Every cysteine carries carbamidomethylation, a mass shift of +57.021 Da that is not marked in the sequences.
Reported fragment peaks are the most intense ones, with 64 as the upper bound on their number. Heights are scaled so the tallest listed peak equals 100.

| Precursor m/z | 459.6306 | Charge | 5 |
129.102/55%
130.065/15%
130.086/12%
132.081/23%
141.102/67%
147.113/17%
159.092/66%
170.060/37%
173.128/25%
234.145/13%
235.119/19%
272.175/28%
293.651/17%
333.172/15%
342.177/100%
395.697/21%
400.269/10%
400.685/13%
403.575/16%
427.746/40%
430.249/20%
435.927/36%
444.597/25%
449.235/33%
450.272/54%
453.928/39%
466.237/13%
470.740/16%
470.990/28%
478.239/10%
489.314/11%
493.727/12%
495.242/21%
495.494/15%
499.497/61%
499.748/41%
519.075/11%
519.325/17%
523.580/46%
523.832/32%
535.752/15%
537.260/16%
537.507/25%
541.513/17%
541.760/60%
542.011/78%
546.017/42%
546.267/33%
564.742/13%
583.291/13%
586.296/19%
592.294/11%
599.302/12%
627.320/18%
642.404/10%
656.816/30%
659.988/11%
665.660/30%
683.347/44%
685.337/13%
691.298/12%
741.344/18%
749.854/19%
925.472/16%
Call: LWDSRTGSSHNKLEPHTNSK
Probability: 0.90
Elemental formula: C97H152N32O33
Precursor error: -1.5 ppm
Cleavages seen: 9 of 19
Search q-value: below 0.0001
Protein match: THO complex subunit 6 (LOC113508764, A0A7E5X550)
Taxon: Trichoplusia ni
Peak assignments: {"y6(2+)": 342.177, "imm(W)": 159.092, "y1-H2O": 129.102, "y6": 683.347, "y4": 449.235, "y15(3+)": 546.267, "y18(3+)": 665.660, "a2": 272.175, "y5": 586.296, "y17(3+)": 627.320, "y5(2+)": 293.651, "y1": 147.113, "y8": 925.472, "y6-H2O(2+)": 333.172, "b12(2+)": 685.337, "y2": 234.145, "y1-NH3": 130.086}

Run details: Species: Trichoplusia ni. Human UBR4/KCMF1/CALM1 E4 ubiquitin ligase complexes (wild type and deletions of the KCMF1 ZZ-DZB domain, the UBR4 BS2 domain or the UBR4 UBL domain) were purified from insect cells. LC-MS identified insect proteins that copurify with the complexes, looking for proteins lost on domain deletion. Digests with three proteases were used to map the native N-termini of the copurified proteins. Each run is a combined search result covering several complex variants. The sample: strain: High Five cells; material: purified recombinant human UBR4/KCMF1/CALM1 complex with copurified insect proteins; extract: HisTrap affinity and size-exclusion purification. Digested with trypsin. Spectra from Orbitrap Exploris 480, fragmentation method HCD.